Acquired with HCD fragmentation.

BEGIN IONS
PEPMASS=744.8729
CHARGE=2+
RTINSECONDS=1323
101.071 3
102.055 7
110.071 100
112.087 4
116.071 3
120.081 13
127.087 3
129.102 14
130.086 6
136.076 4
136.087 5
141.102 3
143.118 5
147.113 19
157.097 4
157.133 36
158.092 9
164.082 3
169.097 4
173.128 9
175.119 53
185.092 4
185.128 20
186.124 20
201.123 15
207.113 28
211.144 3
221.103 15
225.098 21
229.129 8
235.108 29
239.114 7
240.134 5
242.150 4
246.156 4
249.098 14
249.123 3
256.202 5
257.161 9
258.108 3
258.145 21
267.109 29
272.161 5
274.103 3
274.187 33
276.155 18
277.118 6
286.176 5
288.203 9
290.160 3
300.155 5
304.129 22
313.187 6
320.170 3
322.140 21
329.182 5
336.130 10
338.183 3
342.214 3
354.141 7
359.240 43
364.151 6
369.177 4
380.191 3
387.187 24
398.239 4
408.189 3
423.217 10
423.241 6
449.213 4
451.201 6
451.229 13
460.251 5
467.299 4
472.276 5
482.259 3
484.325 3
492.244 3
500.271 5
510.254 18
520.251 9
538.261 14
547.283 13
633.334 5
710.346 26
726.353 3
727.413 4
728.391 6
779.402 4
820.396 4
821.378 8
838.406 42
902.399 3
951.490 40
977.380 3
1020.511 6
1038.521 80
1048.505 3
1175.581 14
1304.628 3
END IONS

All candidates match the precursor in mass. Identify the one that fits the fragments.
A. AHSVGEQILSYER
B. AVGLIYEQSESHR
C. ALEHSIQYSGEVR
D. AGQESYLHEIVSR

C, peptide ALEHSIQYSGEVR.

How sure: 0.99
Interpreted peaks: y1 at 175.119, y2 at 274.187, y4 at 460.251, y5 at 547.283, y6 at 710.346, y7 at 838.406, y8 at 951.490, y9 at 1038.521, y10 at 1175.581, y11 at 1304.628, b2 at 185.128, b4 at 451.229, b5 at 538.261, b7 at 779.402, y1-NH3 at 158.092, y2-NH3 at 257.161, y7-H2O at 820.396, y7-NH3 at 821.378, y9-H2O at 1020.511, b5-H2O at 520.251, b6-H2O at 633.334, a2 at 157.133, a3 at 286.176, internal SI-CO at 173.128, internal SI at 201.123, internal HS at 225.098, internal EH-CO at 239.114, internal IQ at 242.150, internal EH-H2O at 249.098, internal EH at 267.109, internal SGE at 274.103, internal HSI-H2O at 320.170, internal SIQ at 329.182, internal EHS-H2O at 336.130, internal HSI at 338.183, internal EHS at 354.141, internal LEH at 380.191, internal SIQY at 492.244, immonium Q at 101.071, immonium E at 102.055, immonium H at 110.071, immonium R-NH3 at 112.087, immonium Y at 136.076